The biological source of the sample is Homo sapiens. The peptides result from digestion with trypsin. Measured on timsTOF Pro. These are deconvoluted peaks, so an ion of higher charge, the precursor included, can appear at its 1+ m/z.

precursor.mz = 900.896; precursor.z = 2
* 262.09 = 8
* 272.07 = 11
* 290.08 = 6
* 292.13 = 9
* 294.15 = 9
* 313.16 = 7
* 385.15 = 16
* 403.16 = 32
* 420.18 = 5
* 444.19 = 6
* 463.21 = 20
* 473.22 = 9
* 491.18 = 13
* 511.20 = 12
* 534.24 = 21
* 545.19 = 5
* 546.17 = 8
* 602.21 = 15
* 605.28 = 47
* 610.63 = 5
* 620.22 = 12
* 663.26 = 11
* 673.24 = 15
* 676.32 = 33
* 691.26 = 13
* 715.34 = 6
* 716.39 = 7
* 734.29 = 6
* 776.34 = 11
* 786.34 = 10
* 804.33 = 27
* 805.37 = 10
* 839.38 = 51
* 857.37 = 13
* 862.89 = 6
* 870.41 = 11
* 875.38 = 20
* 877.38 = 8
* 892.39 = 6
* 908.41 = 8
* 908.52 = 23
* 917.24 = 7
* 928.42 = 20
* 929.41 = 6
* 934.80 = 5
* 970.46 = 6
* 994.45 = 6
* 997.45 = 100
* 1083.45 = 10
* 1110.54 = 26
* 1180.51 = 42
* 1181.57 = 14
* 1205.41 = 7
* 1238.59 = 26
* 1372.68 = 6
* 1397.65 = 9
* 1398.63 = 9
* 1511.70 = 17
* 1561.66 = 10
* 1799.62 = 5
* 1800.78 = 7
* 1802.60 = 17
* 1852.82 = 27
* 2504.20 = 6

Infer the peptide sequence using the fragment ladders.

The precursor, m/z 900.896 with charge state 2+, has neutral mass 1799.777 Da.

Here is the y series, read from the C-terminus and starting from water plus a proton (19.018):
y(n) 463.21: +444.19 = a gap (residues unknown)
y(n) 534.24: +71.03 = A
y(n) 605.28: +71.04 = A
y(n) 676.32: +71.04 = A
y(n) 839.38: +163.06 = Y
y(n) 997.45: +158.07 = a gap (could be A + S, or G + T, in either order)
y(n) 1110.54: +113.09 = L/I
y(n) 1181.57: +71.03 = A
y(n) 1238.59: +57.02 = G
y(n) 1398.63: +160.04 = C(+57.02)
y(n) 1511.70: +113.07 = L/I
The gap from the last y ion to the whole peptide (MH+) is 289.08, which corresponds to a gap (could be C(+57.02) + E, in either order)

In the b series, reading runs from the N-terminus and begins at a proton (1.007):
b2 290.08: +289.07 = a gap (could be C(+57.02) + E, in either order)
b3 403.16: +113.08 = L/I
b5 620.22: +217.06 = a gap (could be C(+57.02) + G, in either order)
b6 691.26: +71.04 = A
b7 804.33: +113.07 = L/I
b8 875.38: +71.05 = A

Given the precursor mass, the b ion at 875.38 and the y ion at 839.38 break bonds that are 87.03 apart: S

Putting the steps together: {289.07}LC(+57.02)GALASYAAA{444.19}. This is not a full sequence. Leu and Ile weigh the same, so both are written L.

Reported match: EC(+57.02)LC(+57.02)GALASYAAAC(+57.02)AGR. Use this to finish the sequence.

289.07 Da is EC(+57.02), whose residues add up to 289.073.
444.19 Da is C(+57.02)AGR, whose residues add up to 444.190.
Peptide mass: 1799.775 Da (calculated).

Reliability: 99%
Explained peaks: 262.09 a2, 272.07 b2-H2O, 290.08 b2, 385.15 b3-H2O, 403.16 b3, 463.21 y4, 491.18 int. C(+57.02)LC(+57.02)G, 534.24 y5, 545.19 b4-H2O, 602.21 b5-H2O, 605.28 y6, 620.22 b5, 663.26 a6, 673.24 b6-H2O, 676.32 y7, 691.26 b6, 776.34 a7, 804.33 b7, 839.38 y8, 857.37 b8-H2O, 875.38 b8, 892.39 parent-NH3 2+, 908.41 y9-H2O, 997.45 y10, 1110.54 y11, 1181.57 y12, 1238.59 y13, 1398.63 y14, 1511.70 y15, 1800.78 parent